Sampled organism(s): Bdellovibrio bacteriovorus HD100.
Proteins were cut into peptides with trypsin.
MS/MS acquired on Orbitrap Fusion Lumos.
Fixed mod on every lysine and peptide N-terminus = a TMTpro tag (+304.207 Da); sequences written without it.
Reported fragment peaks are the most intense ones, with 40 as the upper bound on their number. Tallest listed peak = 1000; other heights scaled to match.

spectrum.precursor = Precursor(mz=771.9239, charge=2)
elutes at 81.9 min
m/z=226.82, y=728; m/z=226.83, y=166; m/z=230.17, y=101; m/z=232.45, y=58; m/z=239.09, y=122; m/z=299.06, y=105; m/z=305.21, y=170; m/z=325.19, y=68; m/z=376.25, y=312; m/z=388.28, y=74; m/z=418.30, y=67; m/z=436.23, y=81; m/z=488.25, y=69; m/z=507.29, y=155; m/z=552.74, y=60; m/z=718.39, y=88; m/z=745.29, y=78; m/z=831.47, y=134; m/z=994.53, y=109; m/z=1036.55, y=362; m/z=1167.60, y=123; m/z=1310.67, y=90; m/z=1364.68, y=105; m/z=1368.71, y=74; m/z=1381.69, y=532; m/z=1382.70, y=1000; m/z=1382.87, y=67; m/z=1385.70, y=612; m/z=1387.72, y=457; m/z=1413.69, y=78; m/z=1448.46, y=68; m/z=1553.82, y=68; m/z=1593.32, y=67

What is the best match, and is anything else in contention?
AMPNLYIGFGR, probability 99%

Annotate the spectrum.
[(305.21, "whole tag"), (325.19, "int. PNL"), (376.25, "b1"), (436.23, "y4"), (488.25, "int. PNLY"), (507.29, "b2"), (718.39, "b4"), (831.47, "b5"), (994.53, "b6"), (1036.55, "y9"), (1167.60, "y10")]

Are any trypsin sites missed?
No.

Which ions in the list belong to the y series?
y4, y9 and y10.

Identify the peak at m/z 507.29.
That's b2 at m/z 507.29, in other words the first 2 residues (AM), charge 1+.